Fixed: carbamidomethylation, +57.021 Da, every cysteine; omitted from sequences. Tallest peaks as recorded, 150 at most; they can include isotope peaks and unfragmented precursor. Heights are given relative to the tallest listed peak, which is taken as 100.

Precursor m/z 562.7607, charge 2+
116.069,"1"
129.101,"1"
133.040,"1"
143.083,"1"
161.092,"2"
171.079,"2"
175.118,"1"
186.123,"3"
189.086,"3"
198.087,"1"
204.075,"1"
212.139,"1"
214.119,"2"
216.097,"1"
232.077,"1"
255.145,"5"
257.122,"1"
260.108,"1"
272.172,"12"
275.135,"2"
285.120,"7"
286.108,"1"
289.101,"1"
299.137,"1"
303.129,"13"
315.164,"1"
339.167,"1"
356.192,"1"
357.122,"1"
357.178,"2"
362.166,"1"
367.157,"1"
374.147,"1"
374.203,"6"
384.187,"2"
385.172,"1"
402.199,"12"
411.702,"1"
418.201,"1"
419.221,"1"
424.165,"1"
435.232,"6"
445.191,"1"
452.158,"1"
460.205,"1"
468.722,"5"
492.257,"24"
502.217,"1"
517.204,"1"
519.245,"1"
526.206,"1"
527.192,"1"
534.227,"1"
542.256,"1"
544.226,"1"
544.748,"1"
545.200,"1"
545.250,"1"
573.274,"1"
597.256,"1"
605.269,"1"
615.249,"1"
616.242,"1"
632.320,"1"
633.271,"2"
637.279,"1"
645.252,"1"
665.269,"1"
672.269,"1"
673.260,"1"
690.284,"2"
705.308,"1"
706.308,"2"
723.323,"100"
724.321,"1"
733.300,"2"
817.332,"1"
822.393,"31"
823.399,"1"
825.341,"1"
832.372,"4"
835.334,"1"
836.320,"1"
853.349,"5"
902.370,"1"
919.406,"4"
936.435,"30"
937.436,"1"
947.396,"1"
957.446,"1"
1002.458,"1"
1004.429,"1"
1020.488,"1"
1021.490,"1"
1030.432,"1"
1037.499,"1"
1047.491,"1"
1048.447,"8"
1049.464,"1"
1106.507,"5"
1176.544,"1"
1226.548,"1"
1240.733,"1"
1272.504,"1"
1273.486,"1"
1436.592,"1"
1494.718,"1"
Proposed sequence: STNVCAGYPR
Estimated probability: 0.99
Next best: -
Calculated monoisotopic mass: 1123.5080 Da
Share of listed intensity explained: 85%
Bond coverage: 8 of 9
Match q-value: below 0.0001
Neutral mass: 1123.507 Da
Assigned peaks:
mz,ion
175.118,y1
272.172,y2
435.232,y3
492.257,y4
723.323,y6
362.166,y6++
822.393,y7
411.702,y7++
936.435,y8
468.722,y8++
519.245,y9++
189.086,b2
303.129,b3
402.199,b4
633.271,b6
690.284,b7
853.349,b8
255.145,y2-NH3
919.406,y8-NH3
460.205,y8-NH3++
171.079,b2-H2O
285.120,b3-H2O
384.187,b4-H2O
385.172,b4-NH3
545.200,b5-NH3
616.242,b6-NH3
673.260,b7-NH3
835.334,b8-H2O
836.320,b8-NH3
161.092,a2
275.135,a3
374.203,a4
605.269,a6
186.123,internal NV-CO
198.087,internal TN-H2O
214.119,internal NV
216.097,internal TN
232.077,internal CA
260.108,internal VC
315.164,internal TNV
374.147,internal NVC
452.158,internal CAGY
724.321,y6 isotope
823.399,y7 isotope
937.436,y8 isotope

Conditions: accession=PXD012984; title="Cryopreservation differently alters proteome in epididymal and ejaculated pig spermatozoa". Sample origin: Sus scrofa domesticus. The sample: material: spermatozoa. For digestion, trypsin was used. Data acquired on TripleTOF 5600.